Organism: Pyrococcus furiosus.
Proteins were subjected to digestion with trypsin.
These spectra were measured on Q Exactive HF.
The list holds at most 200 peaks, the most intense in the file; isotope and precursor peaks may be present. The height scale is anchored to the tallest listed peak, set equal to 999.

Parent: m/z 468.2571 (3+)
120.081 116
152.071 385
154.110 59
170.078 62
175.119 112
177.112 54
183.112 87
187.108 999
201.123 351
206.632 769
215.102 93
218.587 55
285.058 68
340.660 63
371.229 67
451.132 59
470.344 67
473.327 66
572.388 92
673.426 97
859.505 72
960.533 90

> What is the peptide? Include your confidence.
DVEVTDATVVARK
Reliability: 99%

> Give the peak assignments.
a2	187.108
y6	673.426
b2	215.102
y5	572.388
y9	960.533
y8	859.505
internal ATVV	371.229
y4	473.327

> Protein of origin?
S-layer protein (PFDSM3638_07005, A0A5C0XQN4), residues 77 to 89.

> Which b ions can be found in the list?
b2.

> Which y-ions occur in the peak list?
y4, y5, y6, y8 and y9.

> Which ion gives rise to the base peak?
What appears at m/z 187.108 is a2, namely the first 2 residues (DV), charge 1+, minus CO.